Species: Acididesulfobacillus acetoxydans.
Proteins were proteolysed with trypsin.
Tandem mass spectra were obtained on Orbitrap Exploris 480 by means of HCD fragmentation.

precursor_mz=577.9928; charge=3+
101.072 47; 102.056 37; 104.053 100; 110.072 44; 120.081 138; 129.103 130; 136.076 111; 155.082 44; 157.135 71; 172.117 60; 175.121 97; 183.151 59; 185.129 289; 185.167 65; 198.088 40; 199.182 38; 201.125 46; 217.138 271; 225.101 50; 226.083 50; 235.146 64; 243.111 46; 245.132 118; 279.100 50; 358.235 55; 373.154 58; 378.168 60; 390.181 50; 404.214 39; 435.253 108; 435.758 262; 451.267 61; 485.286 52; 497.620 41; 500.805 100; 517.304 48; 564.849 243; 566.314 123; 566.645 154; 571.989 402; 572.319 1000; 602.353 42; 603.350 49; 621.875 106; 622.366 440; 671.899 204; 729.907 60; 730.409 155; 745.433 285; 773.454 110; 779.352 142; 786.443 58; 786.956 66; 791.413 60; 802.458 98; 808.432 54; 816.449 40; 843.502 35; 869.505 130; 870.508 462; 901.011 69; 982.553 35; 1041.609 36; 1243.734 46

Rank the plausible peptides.
QNFVDKVGELLTGRR
ID confidence: firm

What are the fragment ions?
y1 (175.121) | y6^2 (358.235) | y8^2 (451.267) | y9^2 (500.805) | y10^2 (564.849) | y11 (1243.734) | y11^2 (622.366) | y12^2 (671.899) | y13^2 (745.433) | y14^2 (802.458) | b2 (243.111) | b3 (390.181) | b2-H2O (225.101) | b2-NH3 (226.083) | b3-NH3 (373.154) | a1 (101.072) | precursor-H2O^3 (571.989) | precursor-NH3^3 (572.319) | E immonium (102.056) | F immonium (120.081)